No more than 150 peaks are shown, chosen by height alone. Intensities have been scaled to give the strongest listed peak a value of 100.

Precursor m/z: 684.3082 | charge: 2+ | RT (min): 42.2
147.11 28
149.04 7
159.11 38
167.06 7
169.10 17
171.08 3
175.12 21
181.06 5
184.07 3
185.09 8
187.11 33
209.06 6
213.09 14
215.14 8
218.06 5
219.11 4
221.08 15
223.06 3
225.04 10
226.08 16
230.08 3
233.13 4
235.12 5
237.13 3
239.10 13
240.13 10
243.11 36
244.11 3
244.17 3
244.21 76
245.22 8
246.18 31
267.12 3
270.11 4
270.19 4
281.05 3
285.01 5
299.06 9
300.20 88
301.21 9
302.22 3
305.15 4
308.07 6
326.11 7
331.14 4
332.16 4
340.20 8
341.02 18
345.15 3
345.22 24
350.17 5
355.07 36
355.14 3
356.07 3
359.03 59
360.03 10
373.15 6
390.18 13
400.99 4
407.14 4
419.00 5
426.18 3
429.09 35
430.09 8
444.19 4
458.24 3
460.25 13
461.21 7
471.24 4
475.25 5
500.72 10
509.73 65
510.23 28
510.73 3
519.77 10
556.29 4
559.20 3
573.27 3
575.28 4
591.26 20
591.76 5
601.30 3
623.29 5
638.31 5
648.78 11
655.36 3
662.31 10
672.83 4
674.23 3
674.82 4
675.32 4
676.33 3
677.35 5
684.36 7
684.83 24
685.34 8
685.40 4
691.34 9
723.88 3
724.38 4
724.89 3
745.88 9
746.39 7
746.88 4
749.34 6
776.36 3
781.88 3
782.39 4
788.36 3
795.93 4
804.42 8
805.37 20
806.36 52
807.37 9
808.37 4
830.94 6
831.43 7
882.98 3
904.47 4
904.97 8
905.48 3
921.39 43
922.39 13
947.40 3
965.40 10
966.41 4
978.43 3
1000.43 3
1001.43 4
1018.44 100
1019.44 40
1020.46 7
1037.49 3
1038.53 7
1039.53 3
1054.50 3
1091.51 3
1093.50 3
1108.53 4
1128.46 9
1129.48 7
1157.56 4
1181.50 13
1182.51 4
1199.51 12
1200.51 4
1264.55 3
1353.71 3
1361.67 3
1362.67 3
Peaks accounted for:
175.12	y1+
345.22	y3+
460.25	y4+
575.28	y5+
662.31	y6+
749.34	y7+
806.36	y8+
921.39	y9+
1018.44	y10+
509.73	y10++
1181.50	y11+
591.26	y11++
187.11	b2+
350.17	b3+
270.19	y2-H2O+
788.36	y8-H2O+
1000.43	y10-H2O+
500.72	y10-H2O++
169.10	b2-H2O+
332.16	b3-H2O+
159.11	a2+
270.11	internal PDG
559.20	internal PDGSSD
510.23	y10++ isotope
510.73	y10++ 2nd isotope
591.76	y11++ isotope
807.37	y8+ isotope
808.37	y8+ 2nd isotope
922.39	y9+ isotope
1019.44	y10+ isotope
1020.46	y10+ 2nd isotope
1182.51	y11+ isotope
Candidates:
#1 SVYPDGSSDDGLR, probability 99%
Modifications: none
Chemical formula: C56H86N16O24
Theoretical neutral mass: 1366.6001 Da
Matched intensity: 37%
Cleavages seen: 10 of 12
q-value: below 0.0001
Protein match: Transporter, major facilitator family (EHI_153450, C4LSD6)
Location: 274-286
Neutral mass: 1366.602 Da
Stretches of unproven order: S1-V2, G11-L12

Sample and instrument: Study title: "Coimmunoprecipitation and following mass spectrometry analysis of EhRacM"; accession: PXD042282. The sample was taken from Entamoeba histolytica HM-1:IMSS. Experimental condition: strain: HM-1:IMSS; material: trophozoites; genotype: HA-EhRacM overexpression; treatment: DSP crosslinking; medium: BIS medium; extract: anti-HA co-immunoprecipitation eluate. The digesting enzyme was trypsin. Run on Orbitrap Fusion Lumos.